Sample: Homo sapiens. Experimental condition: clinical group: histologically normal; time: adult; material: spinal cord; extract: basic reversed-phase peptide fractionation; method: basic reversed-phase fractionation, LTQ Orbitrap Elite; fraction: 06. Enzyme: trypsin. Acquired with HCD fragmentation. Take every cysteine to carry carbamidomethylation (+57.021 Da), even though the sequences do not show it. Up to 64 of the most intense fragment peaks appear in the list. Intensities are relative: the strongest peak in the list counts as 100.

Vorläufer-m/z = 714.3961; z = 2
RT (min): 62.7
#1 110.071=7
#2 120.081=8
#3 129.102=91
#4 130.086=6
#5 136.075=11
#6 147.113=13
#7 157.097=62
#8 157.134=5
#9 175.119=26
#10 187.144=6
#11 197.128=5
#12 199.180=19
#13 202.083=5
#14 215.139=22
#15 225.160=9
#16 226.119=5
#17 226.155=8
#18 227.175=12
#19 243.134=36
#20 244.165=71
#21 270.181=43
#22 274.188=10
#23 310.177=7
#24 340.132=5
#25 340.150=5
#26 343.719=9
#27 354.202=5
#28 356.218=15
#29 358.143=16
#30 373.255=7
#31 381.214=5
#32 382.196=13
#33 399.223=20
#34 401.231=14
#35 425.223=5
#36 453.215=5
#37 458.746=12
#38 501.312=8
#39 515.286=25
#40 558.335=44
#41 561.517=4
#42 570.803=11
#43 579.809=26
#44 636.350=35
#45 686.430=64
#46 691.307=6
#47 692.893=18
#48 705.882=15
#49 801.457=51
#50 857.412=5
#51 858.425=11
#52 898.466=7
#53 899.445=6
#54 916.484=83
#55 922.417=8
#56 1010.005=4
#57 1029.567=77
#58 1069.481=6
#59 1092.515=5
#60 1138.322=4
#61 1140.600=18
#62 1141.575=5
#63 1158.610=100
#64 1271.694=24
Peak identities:
mz,ion
129.10,a1
157.10,b1
175.12,y1
215.14,internal-IE-CO
243.13,internal-IE
270.18,b2
274.19,y2
343.72,y6++
356.22,internal-IEL
373.26,y3
381.21,b3-H2O
399.22,b3
401.23,y7++
458.75,y8++
501.31,y4
515.29,y9++
558.34,y5
570.80,y10-H2O++
579.81,y10++
636.35,y11++
686.43,y6
705.88,prec-NH3++
801.46,y7
898.47,y8-H2O
916.48,y8
1029.57,y9
1140.60,y10-H2O
1141.58,y10-NH3
1158.61,y10
1271.69,y11
Assignment: [Carbamyl]-IIELDDKGQVVR (0.99)
Formula: C61H106N18O21 | Calculated monoisotopic mass: 1426.7780 Da | Precursor mass error: -0.2 ppm | Protein match: Gamma-butyrobetaine dioxygenase (BBOX1, O75936) | Location: 277-288 | Taxon: Homo sapiens | Observed mass: 1426.778 Da